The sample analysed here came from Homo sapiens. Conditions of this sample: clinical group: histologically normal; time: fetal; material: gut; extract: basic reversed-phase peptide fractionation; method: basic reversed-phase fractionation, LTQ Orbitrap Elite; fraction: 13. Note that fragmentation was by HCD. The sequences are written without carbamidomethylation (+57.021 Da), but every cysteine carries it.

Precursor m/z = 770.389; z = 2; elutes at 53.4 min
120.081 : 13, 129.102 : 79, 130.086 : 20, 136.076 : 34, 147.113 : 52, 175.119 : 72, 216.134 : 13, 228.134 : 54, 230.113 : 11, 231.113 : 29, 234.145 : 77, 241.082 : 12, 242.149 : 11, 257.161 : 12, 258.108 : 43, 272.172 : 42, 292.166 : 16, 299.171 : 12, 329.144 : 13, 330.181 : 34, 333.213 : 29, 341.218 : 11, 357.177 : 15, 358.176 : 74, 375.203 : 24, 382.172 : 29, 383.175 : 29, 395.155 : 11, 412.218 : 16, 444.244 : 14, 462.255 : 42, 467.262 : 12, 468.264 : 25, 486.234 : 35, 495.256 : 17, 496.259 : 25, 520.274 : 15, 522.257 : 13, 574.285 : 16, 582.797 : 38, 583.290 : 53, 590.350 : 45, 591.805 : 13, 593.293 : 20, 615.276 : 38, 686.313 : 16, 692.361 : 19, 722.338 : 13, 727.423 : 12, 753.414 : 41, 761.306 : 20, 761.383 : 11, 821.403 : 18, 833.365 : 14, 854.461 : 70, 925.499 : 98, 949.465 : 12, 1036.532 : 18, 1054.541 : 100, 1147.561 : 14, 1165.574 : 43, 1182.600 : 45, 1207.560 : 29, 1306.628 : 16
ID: [-17.0265]-QFVQEATYKEVSK [very strong, 99%]
PTMs: cyclisation to pyroglutamate on the N-terminus
Calculated monoisotopic mass: 1538.7617 Da
Intensity explained: 74%
Protein match: Alpha-fetoprotein (AFP, P02771)
Protein positions: 53-65
Neutral mass: 1538.763 Da
Stretches of unproven order: Q1-V3
Assignments:
ion	m/z
imm(F)	120.081
y1-H2O	129.102
y1-NH3	130.086
imm(Y)	136.076
y1	147.113
y2-H2O	216.134
int. VQ	228.134
int. QE-CO	230.113
a2	231.113
y2	234.145
int. QE	258.108
int. YK	292.166
int. QEA	329.144
a3	330.181
y3	333.213
int. VQE	357.177
b3	358.176
int. FVQ	375.203
y4-H2O	444.244
y4	462.255
b4	486.234
int. YKEV	520.274
int. TYKE	522.257
y10-H2O++	582.797
y10-NH3++	583.290
y5	590.350
y10++	591.805
b5	615.276
b6	686.313
y6	753.414
precursor-H2O++	761.383
y7	854.461
y8	925.499
y9-H2O	1036.532
y9	1054.541
y10-NH3	1165.574
y10	1182.600
b10	1207.560
b11	1306.628